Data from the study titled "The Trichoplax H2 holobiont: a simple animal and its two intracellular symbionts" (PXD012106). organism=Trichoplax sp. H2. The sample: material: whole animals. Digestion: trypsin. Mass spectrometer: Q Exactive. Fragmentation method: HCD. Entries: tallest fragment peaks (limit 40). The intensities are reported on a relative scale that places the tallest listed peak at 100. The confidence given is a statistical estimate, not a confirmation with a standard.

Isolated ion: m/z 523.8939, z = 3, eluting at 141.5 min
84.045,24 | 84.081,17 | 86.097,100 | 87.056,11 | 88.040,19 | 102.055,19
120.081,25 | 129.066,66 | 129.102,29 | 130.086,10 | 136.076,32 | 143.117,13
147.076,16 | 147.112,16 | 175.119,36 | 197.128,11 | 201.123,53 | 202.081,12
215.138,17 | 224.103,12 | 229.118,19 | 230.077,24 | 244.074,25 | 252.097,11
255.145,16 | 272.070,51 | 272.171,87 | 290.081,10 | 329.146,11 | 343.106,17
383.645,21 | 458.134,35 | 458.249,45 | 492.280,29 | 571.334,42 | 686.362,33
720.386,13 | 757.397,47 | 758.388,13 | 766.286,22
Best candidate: FDGNAISVPDSC(cam)C(cam)K
Assignment confidence: toss-up
Precursor neutral mass: 1568.660 Da
Assignments:
84.08  imm K-NH3
86.10  imm L/I
87.06  imm N
88.04  imm D
120.08  imm F
129.10  y1-H2O
130.09  y1-NH3
147.11  y1
383.65  y6²⁺
766.29  y6